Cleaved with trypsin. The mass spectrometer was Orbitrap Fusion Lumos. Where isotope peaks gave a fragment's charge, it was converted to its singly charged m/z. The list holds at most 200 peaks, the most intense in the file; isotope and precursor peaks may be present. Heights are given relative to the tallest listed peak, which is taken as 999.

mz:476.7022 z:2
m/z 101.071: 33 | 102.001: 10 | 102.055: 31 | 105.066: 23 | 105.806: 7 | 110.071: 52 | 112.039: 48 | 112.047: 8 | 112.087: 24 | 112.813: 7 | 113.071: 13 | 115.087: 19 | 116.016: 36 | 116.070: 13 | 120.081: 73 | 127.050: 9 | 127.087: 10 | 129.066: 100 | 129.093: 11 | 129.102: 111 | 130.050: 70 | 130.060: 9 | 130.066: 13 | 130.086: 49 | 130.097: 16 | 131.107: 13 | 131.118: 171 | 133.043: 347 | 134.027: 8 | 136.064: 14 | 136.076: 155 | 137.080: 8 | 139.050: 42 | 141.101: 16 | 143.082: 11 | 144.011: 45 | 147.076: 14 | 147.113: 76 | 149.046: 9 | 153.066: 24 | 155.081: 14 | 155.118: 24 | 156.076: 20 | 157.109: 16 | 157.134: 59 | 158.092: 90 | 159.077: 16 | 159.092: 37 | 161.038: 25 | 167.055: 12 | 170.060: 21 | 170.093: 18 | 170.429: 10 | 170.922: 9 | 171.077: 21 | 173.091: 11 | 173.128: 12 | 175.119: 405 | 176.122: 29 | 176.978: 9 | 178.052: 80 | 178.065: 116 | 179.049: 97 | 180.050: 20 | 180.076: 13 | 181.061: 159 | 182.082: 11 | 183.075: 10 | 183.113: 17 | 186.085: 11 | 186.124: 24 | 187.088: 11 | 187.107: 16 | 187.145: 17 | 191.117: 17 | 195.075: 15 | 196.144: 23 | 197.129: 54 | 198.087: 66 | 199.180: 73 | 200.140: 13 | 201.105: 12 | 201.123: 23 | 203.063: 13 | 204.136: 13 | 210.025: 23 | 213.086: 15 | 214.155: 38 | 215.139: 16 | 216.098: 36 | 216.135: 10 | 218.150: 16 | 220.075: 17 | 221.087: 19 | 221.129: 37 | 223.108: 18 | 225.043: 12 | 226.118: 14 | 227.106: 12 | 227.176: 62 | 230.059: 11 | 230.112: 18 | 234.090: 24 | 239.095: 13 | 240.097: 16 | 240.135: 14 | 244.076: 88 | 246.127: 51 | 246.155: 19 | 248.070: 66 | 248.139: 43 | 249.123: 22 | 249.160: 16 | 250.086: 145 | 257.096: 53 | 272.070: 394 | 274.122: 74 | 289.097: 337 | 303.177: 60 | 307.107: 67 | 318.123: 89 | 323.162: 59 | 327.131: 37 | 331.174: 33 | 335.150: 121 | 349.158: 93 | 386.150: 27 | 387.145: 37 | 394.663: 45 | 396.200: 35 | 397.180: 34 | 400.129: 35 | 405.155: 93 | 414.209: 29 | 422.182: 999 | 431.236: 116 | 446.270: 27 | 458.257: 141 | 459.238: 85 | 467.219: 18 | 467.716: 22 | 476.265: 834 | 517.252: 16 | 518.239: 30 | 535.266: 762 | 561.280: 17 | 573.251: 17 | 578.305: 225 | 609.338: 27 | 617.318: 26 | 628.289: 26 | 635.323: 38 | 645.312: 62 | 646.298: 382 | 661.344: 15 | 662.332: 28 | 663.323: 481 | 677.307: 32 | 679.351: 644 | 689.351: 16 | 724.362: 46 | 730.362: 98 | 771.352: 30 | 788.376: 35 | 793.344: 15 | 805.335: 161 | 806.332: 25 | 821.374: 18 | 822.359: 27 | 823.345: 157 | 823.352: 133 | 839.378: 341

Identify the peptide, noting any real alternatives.
- [Acetyl]-SC[Carbamidomethyl]QISC[Carbamidomethyl]R	99%

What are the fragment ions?
y3	422.182
y4	535.266
y5	663.323
y1	175.119
b2-H2O	272.070
y5-NH3	646.298
Imm-C(cam)	133.043
internal C[Carbamidomethyl]Q	289.097
y6	823.352
y2	335.150
y3-NH3	405.155
y1-NH3	158.092
y2-NH3	318.123
b1	130.050
internal SC[Carbamidomethyl]	248.070
y5-H2O	645.312
y5-H2O 2+	323.162
b3-H2O	400.129
Imm-Q	101.071
a1	102.055
y4-NH3	518.239
y1 isotope	176.122
Imm-R-NH3	112.087
internal IS	201.123
internal IS-H2O	183.113
internal SC[Carbamidomethyl]-CO	220.075
y4-H2O	517.252
y1-H2O	157.109
internal IS-CO	173.128
internal SC[Carbamidomethyl]-H2O	230.059

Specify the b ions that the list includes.
b1.

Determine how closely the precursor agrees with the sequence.
By calculation the m/z is 476.7024, which means an error of -0.4 ppm.

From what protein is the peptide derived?
Keratin, type II cytoskeletal 2 epidermal (Krt2, Q3TTY5), residues 2 to 8.